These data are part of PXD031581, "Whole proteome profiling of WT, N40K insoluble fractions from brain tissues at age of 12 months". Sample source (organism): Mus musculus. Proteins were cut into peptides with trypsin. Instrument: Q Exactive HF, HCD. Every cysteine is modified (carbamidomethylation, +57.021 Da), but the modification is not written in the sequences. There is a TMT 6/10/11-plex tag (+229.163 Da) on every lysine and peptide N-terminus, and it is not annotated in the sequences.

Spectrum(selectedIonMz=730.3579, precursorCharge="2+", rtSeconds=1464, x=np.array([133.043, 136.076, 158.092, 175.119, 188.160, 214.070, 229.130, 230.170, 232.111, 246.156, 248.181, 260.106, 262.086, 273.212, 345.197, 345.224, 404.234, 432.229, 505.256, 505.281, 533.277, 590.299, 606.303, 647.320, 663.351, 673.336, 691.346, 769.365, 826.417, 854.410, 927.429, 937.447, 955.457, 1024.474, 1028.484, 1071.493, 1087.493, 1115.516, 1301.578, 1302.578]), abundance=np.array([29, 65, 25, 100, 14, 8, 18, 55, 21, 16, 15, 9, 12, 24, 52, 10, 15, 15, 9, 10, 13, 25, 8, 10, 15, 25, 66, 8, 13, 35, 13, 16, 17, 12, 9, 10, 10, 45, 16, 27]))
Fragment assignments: y(1) +R (175.119) | y(2) +A (246.156) | y(3) +V (345.224) | y(4) +C (505.256) | y(5) +T (606.303) | y(6) +Y (769.365) | y(8) +GT (927.429) | y(9) +T (1028.484) | y(10) +S (1115.516) | b(1) +D (345.197) | b(2) +S (432.229) | b(3) +T (533.277) | b(4) +G (590.299) | b(5) +T (691.346) | b(6) +Y (854.410) | b(7) +T (955.457) | y(1)-NH3 (158.092) | y(2)-NH3 (229.130) | b(5)-H2O (673.336) | b(7)-H2O (937.447) | a(2) (404.234) | a(3) (505.281) | a(5) (663.351) | a(6) (826.417) | CV-CO internal (232.111) | CV internal (260.106) | TC internal (262.086) | imm(C(cam)) (133.043) | imm(Y) (136.076) | cleaved tag (230.170)
First choice: DSTGTYTCVAR, probability 0.99
Mods: only the fixed ones; Elemental formula: C57[13C]4H99N16[15N]O22S; Calculated monoisotopic mass: 1458.6976 Da; Cleavages seen: 10 of 10; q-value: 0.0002; Source protein: Neuronal cell adhesion molecule (Nrcam, Q810U4); Location: 512-522; Measured neutral mass: 1458.701 Da; Residues the ladder does not order: none